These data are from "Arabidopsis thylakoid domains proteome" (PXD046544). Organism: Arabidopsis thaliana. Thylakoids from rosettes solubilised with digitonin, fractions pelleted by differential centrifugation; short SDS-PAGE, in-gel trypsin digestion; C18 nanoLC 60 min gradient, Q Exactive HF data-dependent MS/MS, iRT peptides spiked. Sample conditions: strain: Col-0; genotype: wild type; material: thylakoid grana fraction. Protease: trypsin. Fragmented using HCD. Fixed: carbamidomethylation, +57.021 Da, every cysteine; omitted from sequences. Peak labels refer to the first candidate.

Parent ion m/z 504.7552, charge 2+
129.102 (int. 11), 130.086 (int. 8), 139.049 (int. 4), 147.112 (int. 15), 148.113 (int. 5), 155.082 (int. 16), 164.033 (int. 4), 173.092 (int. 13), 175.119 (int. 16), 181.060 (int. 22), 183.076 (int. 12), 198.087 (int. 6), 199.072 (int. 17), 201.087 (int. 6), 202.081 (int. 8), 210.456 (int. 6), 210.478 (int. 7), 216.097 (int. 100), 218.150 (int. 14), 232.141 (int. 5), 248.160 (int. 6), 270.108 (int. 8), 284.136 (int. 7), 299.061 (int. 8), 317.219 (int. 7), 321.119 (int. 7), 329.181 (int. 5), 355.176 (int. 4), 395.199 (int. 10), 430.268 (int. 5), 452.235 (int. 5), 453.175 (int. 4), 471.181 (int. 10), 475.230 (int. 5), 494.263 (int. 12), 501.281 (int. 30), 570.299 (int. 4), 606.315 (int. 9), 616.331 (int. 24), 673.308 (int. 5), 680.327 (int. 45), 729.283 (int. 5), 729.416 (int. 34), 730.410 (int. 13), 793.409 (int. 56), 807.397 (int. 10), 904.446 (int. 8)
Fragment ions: 147.11 is y1 | 248.16 is y2 | 395.20 is y3 | 494.26 is y4 | 680.33 is y6 | 793.41 is y7 | 216.10 is b2 | 329.18 is b3 | 129.10 is y1-H2O | 130.09 is y1-NH3 | 430.27 is y4-CH4SO | 616.33 is y6-CH4SO | 729.42 is y7-CH4SO | 904.45 is y8-NH3 | 452.24 is y8-H2O++ | 198.09 is b2-H2O | 199.07 is b2-NH3
Proposed peptides:
* SQLGEVM[Oxidation]TK 0.99
Mods: oxidation on M7; Chemical formula: C41H73N11O16S; Calculated monoisotopic mass: 1007.4957 Da; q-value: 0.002; Measured neutral mass: 1007.496 Da